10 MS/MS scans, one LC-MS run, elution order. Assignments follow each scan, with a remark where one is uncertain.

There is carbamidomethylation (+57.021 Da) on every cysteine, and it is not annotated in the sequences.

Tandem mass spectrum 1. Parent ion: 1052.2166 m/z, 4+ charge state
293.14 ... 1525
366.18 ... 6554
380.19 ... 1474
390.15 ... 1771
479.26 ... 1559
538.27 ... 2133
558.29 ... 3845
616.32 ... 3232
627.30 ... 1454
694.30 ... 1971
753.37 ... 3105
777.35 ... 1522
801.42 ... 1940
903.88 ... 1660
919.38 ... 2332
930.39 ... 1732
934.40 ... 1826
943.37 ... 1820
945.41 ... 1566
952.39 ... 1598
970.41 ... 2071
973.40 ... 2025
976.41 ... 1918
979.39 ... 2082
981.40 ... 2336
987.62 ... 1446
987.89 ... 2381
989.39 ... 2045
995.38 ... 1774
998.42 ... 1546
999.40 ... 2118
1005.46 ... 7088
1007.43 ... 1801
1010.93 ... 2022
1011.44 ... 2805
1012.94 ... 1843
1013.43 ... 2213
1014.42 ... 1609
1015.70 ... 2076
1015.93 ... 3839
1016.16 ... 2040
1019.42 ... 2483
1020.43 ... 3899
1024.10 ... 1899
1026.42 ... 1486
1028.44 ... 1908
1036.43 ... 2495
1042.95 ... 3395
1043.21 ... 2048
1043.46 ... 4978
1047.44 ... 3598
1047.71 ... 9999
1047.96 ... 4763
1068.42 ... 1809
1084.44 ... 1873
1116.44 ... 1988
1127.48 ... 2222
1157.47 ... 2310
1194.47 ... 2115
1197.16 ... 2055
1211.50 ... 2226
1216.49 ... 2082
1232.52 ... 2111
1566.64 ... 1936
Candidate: VHELHHHDHHHHHGEGHHSSSSSEDKDHHKDHHHK picked at isotope +1 [90%]
Fragment assignments: y4+ at 558.29, y6+ at 801.42, y8++ at 538.27, y24+++ at 930.39, b3+ at 366.18, b4+ at 479.26, b5+ at 616.32, b6+ at 753.37, b8+ at 1005.46, b12++ at 777.35, y19-H2O++ at 1127.48, precursor-NH3++++ at 1047.71, int. HHD at 390.15, precursor-NH3++++ M+1 at 1047.96

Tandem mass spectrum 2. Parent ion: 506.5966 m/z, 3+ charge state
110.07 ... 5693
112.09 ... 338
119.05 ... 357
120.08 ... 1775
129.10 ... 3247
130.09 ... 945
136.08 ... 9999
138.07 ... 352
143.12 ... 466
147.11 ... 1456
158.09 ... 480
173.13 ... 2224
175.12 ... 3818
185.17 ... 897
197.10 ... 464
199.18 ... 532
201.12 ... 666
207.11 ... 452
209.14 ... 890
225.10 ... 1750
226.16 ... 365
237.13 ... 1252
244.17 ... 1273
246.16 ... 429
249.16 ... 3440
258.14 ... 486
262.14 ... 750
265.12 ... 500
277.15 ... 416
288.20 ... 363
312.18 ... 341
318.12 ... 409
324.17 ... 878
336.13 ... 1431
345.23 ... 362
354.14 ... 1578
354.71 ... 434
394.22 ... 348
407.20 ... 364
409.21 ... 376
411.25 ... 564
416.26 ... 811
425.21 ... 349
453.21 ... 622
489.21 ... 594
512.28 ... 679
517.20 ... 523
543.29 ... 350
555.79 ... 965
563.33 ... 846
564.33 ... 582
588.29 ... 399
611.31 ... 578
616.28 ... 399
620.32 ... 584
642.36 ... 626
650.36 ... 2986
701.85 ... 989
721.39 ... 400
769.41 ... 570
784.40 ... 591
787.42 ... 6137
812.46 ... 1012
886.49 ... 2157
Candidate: LYESHVHSFAVAR picked at isotope +2 [99%]
Fragment assignments: y1+ at 175.12, y2+ at 246.16, y3+ at 345.23, y4+ at 416.26, y5+ at 563.33, y6+ at 650.36, y7+ at 787.42, y7++ at 394.22, y8+ at 886.49, y9++ at 512.28, y10++ at 555.79, y11++ at 620.32, y12++ at 701.85, b2+ at 277.15, y1-NH3+ at 158.09, y7-H2O+ at 769.41, y11-H2O++ at 611.31, a2+ at 249.16, int. SH-CO at 197.10, int. HV-CO at 209.14, int. SH at 225.10, int. HV at 237.13, int. SHV at 324.17, int. ESH-H2O at 336.13, int. ESH at 354.14, int. YESH at 517.20, imm H at 110.07, imm R-NH3 at 112.09, imm F at 120.08, imm Y at 136.08

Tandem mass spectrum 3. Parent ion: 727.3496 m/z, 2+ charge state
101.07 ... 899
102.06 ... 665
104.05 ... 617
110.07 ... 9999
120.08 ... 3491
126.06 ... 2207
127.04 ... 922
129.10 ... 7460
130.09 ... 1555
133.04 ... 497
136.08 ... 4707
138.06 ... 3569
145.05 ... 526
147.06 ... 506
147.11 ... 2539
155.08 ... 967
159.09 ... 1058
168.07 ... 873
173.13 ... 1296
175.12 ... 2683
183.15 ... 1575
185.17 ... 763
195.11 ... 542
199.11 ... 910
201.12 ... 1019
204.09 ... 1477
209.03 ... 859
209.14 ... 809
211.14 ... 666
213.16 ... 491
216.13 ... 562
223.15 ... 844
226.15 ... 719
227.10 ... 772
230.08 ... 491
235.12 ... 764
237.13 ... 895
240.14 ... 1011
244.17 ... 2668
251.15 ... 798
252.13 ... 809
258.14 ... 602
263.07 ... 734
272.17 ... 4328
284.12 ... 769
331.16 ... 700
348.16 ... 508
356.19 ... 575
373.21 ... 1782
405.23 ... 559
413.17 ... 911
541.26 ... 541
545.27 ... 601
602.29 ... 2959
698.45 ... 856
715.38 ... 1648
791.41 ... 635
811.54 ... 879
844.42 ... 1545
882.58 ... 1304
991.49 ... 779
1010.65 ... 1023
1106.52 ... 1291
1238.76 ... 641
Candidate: SLM(ox)N(deam)FEIGGPSER [45%]; else SLM(ox)NFEIGGPSER picked at isotope +1 [45%]
Fragment assignments (best match): y1+ at 175.12, y5+ at 545.27, y6+ at 602.29, y7+ at 715.38, y8+ at 844.42, y9+ at 991.49, y10+ at 1106.52, b2+ at 201.12, b3+ at 348.16, a2+ at 173.13, imm E at 102.06, imm M at 104.05, imm F at 120.08

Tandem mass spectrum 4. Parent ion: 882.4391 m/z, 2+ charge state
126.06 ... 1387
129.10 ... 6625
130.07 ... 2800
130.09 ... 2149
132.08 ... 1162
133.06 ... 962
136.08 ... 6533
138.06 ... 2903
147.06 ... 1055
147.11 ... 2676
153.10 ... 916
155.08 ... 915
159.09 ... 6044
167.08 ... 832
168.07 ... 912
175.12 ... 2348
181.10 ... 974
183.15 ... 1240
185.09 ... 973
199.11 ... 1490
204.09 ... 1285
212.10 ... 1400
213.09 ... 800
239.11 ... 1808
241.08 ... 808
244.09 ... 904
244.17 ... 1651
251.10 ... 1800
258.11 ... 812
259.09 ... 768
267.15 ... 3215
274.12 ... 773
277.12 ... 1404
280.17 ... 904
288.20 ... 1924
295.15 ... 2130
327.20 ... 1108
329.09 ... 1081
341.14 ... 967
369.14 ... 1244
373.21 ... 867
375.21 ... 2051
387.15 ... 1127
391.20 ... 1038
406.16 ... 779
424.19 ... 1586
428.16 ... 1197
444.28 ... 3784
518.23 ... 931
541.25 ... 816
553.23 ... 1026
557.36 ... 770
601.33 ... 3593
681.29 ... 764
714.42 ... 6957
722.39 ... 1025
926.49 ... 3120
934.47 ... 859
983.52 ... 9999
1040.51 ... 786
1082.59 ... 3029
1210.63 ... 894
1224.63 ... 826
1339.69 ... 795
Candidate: FFEEQVGPDLPSEIR picked at isotope +1 [99%]
Fragment assignments: y1+ at 175.12, y2+ at 288.20, y5+ at 601.33, y6+ at 714.42, y8+ at 926.49, y9+ at 983.52, y10+ at 1082.59, y12+ at 1339.69, b2+ at 295.15, b3+ at 424.19, b4+ at 553.23, b5+ at 681.29, a2+ at 267.15, int. EEQ-H2O at 369.14, int. EEQ at 387.15, int. FEE at 406.16

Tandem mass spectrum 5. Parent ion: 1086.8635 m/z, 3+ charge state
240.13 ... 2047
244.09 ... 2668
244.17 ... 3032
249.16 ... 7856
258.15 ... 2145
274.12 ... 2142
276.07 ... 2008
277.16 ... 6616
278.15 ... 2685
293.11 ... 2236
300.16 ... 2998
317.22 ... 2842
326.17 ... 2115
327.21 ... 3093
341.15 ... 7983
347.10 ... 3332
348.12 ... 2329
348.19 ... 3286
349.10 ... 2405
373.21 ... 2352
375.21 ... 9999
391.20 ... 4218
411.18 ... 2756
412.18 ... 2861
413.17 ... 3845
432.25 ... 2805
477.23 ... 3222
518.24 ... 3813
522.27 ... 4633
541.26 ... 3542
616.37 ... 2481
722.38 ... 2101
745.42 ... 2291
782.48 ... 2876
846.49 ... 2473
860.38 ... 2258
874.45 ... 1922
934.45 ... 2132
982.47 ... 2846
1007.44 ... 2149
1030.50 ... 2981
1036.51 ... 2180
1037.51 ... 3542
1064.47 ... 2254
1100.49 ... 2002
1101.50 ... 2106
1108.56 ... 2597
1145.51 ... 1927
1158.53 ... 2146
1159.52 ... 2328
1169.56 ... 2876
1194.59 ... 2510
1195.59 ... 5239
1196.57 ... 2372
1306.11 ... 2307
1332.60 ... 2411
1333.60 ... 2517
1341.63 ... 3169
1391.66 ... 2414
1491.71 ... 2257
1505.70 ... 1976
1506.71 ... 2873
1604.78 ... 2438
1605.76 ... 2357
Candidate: YLAEVATGDDRNSIVENSQSAYQ(deam)EALDVAK picked at isotope +1 [90%]
Fragment assignments: y3+ at 317.22, y4+ at 432.25, y6+ at 616.37, y7+ at 745.42, y7++ at 373.21, y8+ at 874.45, y9+ at 1037.51, y10+ at 1108.56, y11+ at 1195.59, y21++ at 1169.56, y24++ at 1306.11, y25++ at 1341.63, b2+ at 277.16, b3+ at 348.19, b4+ at 477.23, b14+ at 1505.70, b15+ at 1604.78, y14-H2O+ at 1506.71, y25-H2O++ at 1332.60, a2+ at 249.16, int. AEV at 300.16

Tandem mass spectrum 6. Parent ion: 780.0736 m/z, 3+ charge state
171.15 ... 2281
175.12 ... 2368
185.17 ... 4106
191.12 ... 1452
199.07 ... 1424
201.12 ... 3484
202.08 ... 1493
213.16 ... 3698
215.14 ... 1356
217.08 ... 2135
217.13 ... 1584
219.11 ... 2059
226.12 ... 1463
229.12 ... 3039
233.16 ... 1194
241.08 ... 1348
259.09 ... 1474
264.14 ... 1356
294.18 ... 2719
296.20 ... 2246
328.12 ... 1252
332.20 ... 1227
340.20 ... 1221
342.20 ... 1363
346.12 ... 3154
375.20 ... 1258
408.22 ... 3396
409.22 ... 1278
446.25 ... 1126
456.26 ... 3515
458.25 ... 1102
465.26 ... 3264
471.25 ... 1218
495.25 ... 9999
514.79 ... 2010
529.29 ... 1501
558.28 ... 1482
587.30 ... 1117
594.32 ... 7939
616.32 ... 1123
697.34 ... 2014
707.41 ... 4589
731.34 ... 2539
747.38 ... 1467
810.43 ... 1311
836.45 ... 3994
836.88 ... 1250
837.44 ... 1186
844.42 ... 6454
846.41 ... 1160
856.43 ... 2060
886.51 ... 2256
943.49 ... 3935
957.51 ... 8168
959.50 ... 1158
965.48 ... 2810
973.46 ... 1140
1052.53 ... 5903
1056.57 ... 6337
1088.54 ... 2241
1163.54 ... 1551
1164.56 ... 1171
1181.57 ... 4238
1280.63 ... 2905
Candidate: FPNKEDLIVVESEEIVSNFK picked at isotope +2 [99%]
Fragment assignments: y2+ at 294.18, y3+ at 408.22, y4+ at 495.25, y5+ at 594.32, y6+ at 707.41, y7+ at 836.45, y9+ at 1052.53, y10+ at 1181.57, y11+ at 1280.63, b5+ at 616.32, b6+ at 731.34, b7+ at 844.42, b8+ at 957.51, b9+ at 1056.57, a2+ at 217.13, int. IV-CO at 185.17, int. ES-H2O at 199.07, int. DL-CO at 201.12, int. SN at 202.08, int. IV at 213.16, int. ES at 217.08, int. DL at 229.12, int. EE-H2O at 241.08, int. EE at 259.09, int. ESE-H2O at 328.12, int. PNK at 340.20, int. DLI at 342.20, int. ESE at 346.12, int. EDLI at 471.25

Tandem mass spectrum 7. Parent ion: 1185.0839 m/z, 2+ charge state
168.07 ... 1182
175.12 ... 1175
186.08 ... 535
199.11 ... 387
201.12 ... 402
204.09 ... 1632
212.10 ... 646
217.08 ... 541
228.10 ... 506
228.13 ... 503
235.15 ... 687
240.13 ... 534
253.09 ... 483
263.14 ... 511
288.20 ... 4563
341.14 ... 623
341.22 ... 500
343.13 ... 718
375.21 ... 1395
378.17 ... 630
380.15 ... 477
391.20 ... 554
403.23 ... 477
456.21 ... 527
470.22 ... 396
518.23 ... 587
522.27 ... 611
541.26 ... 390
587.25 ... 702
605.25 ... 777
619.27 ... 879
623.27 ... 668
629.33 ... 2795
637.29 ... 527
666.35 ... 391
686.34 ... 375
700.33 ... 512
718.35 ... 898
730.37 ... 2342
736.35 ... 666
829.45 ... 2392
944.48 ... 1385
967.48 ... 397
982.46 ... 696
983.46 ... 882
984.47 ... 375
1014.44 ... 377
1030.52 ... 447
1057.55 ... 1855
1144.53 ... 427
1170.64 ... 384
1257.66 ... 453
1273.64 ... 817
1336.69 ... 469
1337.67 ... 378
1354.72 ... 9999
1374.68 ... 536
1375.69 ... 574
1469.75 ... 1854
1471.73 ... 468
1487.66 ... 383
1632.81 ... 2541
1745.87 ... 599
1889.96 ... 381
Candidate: VYDTGSIYDPSILDVTPEDLR picked at isotope +1 [99%]
Fragment assignments: y1+ at 175.12, y2+ at 288.20, y3+ at 403.23, y5+ at 629.33, y6+ at 730.37, y7+ at 829.45, y8+ at 944.48, y9+ at 1057.55, y10+ at 1170.64, y11+ at 1257.66, y12+ at 1354.72, y13+ at 1469.75, y14+ at 1632.81, y17+ at 1889.96, b2+ at 263.14, b3+ at 378.17, b6+ at 623.27, b7+ at 736.35, b9+ at 1014.44, b6-H2O+ at 605.25, b7-H2O+ at 718.35, a2+ at 235.15, int. TP at 199.11, int. SI at 201.12, int. DT at 217.08, int. YDT at 380.15

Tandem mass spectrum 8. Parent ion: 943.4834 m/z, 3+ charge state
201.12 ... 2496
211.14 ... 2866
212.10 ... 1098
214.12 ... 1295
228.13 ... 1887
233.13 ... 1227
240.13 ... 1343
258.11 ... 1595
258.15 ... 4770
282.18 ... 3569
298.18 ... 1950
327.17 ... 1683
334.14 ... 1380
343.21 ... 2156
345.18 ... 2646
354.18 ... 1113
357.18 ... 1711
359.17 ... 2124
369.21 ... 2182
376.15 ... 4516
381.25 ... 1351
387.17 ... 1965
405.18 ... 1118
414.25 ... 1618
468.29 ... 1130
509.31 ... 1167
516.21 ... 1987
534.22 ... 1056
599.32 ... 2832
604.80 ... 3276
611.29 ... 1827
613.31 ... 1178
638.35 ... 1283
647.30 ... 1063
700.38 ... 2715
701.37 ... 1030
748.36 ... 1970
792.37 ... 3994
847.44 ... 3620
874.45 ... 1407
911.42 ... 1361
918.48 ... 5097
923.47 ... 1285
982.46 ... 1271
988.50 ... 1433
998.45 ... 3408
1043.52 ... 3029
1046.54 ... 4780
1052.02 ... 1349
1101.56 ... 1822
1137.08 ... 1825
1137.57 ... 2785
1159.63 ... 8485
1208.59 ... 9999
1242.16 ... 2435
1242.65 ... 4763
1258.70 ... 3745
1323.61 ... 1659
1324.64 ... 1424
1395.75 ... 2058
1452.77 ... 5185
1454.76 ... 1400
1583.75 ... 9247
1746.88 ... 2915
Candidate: SGISPLAVQEVYMGHVLQAFTGQAPAR picked at isotope +1 [85%]; else anything else [15%]
Fragment assignments: y3+ at 343.21, y4+ at 414.25, y6+ at 599.32, y7+ at 700.38, y8+ at 847.44, y9+ at 918.48, y10+ at 1046.54, y11+ at 1159.63, y12+ at 1258.70, y13+ at 1395.75, y14+ at 1452.77, y16+ at 1746.88, y17++ at 923.47, y19++ at 1052.02, y20++ at 1101.56, y21++ at 1137.08, y23++ at 1242.16, b3+ at 258.15, b4+ at 345.18, y19-NH3++ at 1043.52, b3-H2O+ at 240.13, b4-H2O+ at 327.17, int. IS at 201.12, int. PL at 211.14, int. VQ at 228.13, int. QE at 258.11, int. PLA at 282.18, int. ISP at 298.18, int. GQAP at 354.18, int. VQE at 357.18, int. SPLA at 369.21, int. PLAV at 381.25, int. PLAVQ at 509.31, int. PLAVQE at 638.35, y21++ M+1 at 1137.57, y23++ M+1 at 1242.65

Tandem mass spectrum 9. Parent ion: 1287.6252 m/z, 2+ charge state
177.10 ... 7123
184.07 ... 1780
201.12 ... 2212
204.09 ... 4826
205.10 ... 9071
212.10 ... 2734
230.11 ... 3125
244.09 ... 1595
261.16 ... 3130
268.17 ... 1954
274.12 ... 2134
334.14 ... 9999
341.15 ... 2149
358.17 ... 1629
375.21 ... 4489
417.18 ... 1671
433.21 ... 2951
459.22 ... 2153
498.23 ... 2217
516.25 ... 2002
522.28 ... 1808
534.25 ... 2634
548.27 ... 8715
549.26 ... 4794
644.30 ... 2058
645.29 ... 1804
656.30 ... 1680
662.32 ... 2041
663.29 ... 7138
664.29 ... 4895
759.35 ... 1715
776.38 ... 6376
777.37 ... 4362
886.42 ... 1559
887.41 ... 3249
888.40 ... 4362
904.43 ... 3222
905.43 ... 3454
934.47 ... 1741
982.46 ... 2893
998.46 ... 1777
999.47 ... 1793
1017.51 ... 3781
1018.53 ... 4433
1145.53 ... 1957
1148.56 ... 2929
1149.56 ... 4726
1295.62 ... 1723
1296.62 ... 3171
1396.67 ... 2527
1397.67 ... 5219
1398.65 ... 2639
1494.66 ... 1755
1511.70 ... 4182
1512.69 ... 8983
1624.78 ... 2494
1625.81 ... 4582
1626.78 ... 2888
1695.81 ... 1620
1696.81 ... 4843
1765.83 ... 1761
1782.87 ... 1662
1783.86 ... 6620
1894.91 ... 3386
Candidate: GFEVTQQSAIDTFMLQLDGTENK picked at isotope +2 [98%]
Fragment assignments: y2+ at 261.16, y5+ at 548.27, y6+ at 663.29, y7+ at 776.38, y8+ at 904.43, y9+ at 1017.51, y10+ at 1148.56, y11+ at 1295.62, y12+ at 1396.67, y13+ at 1511.70, y14+ at 1624.78, y15+ at 1695.81, y16+ at 1782.87, b2+ at 205.10, b3+ at 334.14, b4+ at 433.21, b5+ at 534.25, b6+ at 662.32, y7-NH3+ at 759.35, y8-H2O+ at 886.42, y8-NH3+ at 887.41, y13-NH3+ at 1494.66, y16-NH3+ at 1765.83, b5-H2O+ at 516.25, b6-H2O+ at 644.30, b6-NH3+ at 645.29, a2+ at 177.10, int. VT at 201.12, int. TQ-H2O at 212.10, int. TQ at 230.11, int. EN at 244.09, int. TQQ at 358.17, y8+ M+1 at 905.43, y10+ M+1 at 1149.56, y11+ M+1 at 1296.62, y12+ M+1 at 1397.67, y13+ M+1 at 1512.69, y15+ M+1 at 1696.81

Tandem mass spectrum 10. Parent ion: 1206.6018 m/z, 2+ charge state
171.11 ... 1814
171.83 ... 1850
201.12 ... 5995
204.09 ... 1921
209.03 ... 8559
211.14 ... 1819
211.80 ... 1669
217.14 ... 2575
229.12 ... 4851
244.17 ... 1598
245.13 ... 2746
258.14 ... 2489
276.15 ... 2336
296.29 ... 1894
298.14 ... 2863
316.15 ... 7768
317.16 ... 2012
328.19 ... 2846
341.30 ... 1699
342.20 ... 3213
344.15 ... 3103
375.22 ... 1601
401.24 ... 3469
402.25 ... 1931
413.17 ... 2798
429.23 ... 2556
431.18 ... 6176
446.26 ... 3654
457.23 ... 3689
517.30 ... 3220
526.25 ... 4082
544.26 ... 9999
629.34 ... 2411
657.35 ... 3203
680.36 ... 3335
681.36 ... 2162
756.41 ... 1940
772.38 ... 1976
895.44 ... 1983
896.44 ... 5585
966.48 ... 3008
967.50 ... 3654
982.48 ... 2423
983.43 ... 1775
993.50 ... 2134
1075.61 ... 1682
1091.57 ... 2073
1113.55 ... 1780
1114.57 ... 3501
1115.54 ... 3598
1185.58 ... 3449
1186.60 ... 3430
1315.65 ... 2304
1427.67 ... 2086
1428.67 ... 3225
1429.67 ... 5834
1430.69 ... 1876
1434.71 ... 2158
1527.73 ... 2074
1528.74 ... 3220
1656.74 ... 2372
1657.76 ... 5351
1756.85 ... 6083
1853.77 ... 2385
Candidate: LSDIDIVEVN(deam)EAFASQYAAVEK [60%]; else LSDIDIVEVNEAFASQYAAVEK picked at isotope +1 [5%]; else LSDIDIVEVNEAFASQ(deam)YAAVEK [5%]; else anything else [30%]
Fragment assignments (best match): y2+ at 276.15, y3+ at 375.22, y4+ at 446.26, y5+ at 517.30, y6+ at 680.36, y8+ at 895.44, y9+ at 966.48, y10+ at 1113.55, y13+ at 1428.67, y14+ at 1527.73, y15+ at 1656.74, b2+ at 201.12, b3+ at 316.15, b4+ at 429.23, b5+ at 544.26, b6+ at 657.35, b7+ at 756.41, y2-H2O+ at 258.14, b3-H2O+ at 298.14, b5-H2O+ at 526.25, b13-NH3+ at 1429.67, a4+ at 401.24, int. DIV at 328.19, int. IDI at 342.20, int. DID at 344.15, int. SDID at 431.18, int. DIDI at 457.23, y14+ M+1 at 1528.74

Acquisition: Sample: Trichuris suis. SDS-PAGE band excised, reduced, alkylated, in-gel trypsin digestion; nano-LC on Acclaim PepMap C18 (25 cm) with acetonitrile/formic acid gradient; Q Exactive HF Orbitrap, positive mode, top-10 HCD data-dependent acquisition. Proteins were proteolysed with trypsin.